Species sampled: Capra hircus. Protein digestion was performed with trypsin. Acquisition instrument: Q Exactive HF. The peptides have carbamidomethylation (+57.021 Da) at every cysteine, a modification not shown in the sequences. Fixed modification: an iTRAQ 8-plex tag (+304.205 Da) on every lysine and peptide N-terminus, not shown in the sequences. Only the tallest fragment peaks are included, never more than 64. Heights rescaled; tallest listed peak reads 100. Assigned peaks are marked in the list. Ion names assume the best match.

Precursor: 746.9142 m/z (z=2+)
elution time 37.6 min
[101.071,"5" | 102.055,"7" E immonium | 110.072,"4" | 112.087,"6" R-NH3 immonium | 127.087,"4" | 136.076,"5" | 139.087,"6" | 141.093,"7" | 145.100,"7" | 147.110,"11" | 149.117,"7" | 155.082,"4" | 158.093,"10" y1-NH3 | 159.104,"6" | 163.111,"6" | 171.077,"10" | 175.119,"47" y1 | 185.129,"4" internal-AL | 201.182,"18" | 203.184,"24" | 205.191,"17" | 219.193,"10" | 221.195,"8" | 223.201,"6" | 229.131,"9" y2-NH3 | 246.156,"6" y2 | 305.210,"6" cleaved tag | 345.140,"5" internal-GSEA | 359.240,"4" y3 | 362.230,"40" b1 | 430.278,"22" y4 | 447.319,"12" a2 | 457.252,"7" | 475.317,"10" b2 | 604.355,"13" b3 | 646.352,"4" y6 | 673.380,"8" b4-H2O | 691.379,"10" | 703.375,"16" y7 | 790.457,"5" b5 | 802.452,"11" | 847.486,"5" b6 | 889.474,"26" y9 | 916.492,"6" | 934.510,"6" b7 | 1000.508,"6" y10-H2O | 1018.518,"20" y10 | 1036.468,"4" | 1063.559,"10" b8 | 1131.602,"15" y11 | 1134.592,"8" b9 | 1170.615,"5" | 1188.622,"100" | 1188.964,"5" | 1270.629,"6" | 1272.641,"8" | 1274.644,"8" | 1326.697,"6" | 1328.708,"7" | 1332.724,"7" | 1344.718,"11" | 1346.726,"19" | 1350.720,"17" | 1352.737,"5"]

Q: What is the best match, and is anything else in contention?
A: GLESVGSEALAR (99%)

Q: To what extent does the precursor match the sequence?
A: Using the theoretical m/z of 746.9173, one obtains an error of -4.1 ppm.

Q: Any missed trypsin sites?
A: No missed sites.

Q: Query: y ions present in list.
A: y1, y2, y3, y4, y6, y7, y9, y10 and y11.